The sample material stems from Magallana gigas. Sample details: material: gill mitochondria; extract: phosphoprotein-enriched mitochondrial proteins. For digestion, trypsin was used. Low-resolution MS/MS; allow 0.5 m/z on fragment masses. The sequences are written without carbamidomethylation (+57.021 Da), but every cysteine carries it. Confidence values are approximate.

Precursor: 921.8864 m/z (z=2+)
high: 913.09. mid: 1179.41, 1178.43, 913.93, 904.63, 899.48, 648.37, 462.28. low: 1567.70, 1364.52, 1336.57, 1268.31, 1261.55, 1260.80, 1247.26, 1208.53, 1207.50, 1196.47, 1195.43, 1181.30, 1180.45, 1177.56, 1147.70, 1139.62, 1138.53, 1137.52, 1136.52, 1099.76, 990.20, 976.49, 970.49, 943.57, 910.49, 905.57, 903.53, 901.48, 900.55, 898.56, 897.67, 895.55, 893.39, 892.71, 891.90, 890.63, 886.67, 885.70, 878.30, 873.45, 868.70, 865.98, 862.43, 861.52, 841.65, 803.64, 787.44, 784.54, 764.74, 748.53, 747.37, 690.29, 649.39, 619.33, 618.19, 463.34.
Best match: QFACEACDNVWWTR (prob. 99%)
Modifications: only the fixed ones
Elemental formula: C80H111N23O24S2
Theoretical neutral mass: 1841.7614 Da
Precursor mass error: -1.7 ppm
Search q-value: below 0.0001
Protein match: Uncharacterized protein (A0A8W8JQI7)
Position in protein: 89-102
Species: Magallana gigas
Peak labels: 462.28 (y3) | 463.34 (y3 13C) | 618.19 (b5-H2O) | 619.33 (b5-NH3) | 648.37 (y4) | 649.39 (y4 13C) | 690.29 (b6-NH3) | 747.37 (y5) | 861.52 (y6) | 913.09 (parent-H2O 2+) | 976.49 (y7) | 1136.52 (y8) | 1137.52 (y8 13C) | 1177.56 (b10-H2O) | 1178.43 (b10-NH3) | 1179.41 (b10-NH3 13C) | 1195.43 (b10) | 1196.47 (b10 13C) | 1207.50 (y9) | 1208.53 (y9 13C) | 1336.57 (y10) | 1364.52 (b11-NH3)